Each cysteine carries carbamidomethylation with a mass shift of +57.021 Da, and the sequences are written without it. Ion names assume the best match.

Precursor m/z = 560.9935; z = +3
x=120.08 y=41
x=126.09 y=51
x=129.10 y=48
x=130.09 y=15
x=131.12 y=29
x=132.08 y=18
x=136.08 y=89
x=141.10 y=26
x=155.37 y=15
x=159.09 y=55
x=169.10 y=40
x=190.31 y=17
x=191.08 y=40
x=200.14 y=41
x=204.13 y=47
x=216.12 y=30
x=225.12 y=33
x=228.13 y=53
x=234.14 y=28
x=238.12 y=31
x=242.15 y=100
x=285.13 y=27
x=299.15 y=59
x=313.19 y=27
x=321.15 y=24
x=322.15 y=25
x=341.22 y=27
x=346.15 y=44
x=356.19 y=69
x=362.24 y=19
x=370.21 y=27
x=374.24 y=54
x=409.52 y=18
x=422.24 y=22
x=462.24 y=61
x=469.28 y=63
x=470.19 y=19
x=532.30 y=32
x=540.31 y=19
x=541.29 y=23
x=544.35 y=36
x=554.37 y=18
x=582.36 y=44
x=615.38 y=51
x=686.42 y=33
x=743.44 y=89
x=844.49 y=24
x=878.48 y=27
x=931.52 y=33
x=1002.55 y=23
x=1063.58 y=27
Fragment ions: 204.13 = y2 +GK | 374.24 = y4 +AV | 544.35 = y5 +K[Acetyl] | 615.38 = y6 +A | 686.42 = y7 +A | 743.44 = y8 +G | 844.49 = y9 +T | 931.52 = y10 +S | 1002.55 = y11 +A | 242.15 = b2 +LQ | 356.19 = b3 +N | 469.28 = b4 +I | 582.36 = b5 +I | 129.10 = y1-H2O | 130.09 = y1-NH3 | 541.29 = y12-H2O 2+ | 225.12 = b2-NH3 | 554.37 = a5 | 228.13 = AVG internal | 313.19 = AAK[Acetyl] internal | 341.22 = NII internal | 370.21 = GAAK[Acetyl] internal | 126.09 = imm. K(ac)-NH3
Proposed peptide: LQNIIPASTGAAK[Acetyl]AVGK (very high, 99%)
Modifications: acetylation on K13; Precursor mass error: +1.0 ppm; Cleavages seen: 13 of 16; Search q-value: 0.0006; Residues the ladder does not order: L1-Q2, A14-V15, G16-K17

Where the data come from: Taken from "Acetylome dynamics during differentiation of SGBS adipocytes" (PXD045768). The origin of the sample is Homo sapiens. The study follows how protein lysine acetylation changes as human SGBS preadipocytes differentiate into mature adipocytes. Cells were sampled at the start of differentiation (day 0), at an intermediate stage (day 6) and at the end (day 12), in triplicate. Acetylated peptides were enriched and measured by label-free proteomics alongside the complementary proteome. Experimental condition: strain: SGBS; material: differentiating adipocytes (cells); treatment: adipogenic differentiation; extract: acetyl-lysine immunoaffinity enriched peptides. Peptides were generated by digestion with trypsin. Data were collected on Q Exactive HF.